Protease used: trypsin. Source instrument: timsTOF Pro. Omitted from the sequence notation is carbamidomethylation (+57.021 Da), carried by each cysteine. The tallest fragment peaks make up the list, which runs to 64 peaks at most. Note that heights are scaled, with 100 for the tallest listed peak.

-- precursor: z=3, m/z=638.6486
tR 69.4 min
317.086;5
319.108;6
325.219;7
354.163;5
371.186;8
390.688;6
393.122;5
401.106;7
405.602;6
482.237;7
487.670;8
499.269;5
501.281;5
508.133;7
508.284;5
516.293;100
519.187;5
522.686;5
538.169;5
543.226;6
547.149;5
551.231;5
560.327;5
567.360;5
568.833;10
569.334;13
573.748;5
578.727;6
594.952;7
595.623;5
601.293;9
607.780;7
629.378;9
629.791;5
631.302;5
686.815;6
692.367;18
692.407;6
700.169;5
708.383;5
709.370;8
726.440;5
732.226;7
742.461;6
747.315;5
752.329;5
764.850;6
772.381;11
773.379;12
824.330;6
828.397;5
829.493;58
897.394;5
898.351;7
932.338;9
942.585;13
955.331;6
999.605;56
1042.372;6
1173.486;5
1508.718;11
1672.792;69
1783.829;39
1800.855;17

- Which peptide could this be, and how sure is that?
  LQECCSHGLSLIPMLR (prob. 99%)

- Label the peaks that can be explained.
  354.163  b3-NH3+
371.186  b3+
499.269  y4-NH3+
516.293  y4+
543.226  b9++
560.327  y10-NH3++
568.833  y10++
569.334  y10++ M+1
629.378  y5+
692.367  y12++
742.461  y6+
772.381  y13++
828.397  y14-NH3++
829.493  y7+
942.585  y8+
955.331  b8-NH3+
999.605  y9+
1672.792  y14+
1783.829  y15-NH3+
1800.855  y15+

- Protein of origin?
  Complement 4B (Chido blood group) (LOC110506677, A0A8K9V0M4, Oncorhynchus mykiss), residues 679 to 694; the same sequence is also encoded elsewhere (other genes: 7).

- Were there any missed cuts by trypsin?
  No, none.